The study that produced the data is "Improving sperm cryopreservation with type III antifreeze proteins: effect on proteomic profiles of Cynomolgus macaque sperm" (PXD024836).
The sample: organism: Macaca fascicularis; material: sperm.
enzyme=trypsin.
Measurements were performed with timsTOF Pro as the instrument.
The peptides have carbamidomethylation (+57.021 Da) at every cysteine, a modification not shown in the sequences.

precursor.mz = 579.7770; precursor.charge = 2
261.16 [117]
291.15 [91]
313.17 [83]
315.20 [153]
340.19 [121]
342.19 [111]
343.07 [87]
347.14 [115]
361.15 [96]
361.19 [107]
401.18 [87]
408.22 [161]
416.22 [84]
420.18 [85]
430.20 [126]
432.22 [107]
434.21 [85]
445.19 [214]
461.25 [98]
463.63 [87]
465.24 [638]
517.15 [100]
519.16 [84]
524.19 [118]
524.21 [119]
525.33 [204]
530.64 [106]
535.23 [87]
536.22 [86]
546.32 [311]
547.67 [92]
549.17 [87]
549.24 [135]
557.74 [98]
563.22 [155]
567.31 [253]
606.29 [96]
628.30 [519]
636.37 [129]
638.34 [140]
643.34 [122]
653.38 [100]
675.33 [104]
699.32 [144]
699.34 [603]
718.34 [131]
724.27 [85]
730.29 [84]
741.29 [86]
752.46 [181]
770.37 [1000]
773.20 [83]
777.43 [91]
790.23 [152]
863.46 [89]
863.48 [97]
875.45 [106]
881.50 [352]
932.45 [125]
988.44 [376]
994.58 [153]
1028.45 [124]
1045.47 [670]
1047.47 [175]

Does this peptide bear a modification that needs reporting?
No, nothing to report.

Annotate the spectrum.
408.22 = y3; 465.24 = y4; 628.30 = y5; 699.34 = y6; 770.37 = y7; 988.44 = y9; 347.14 = int(GSMA)

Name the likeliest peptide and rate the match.
LGSMAAYGFNK (secure)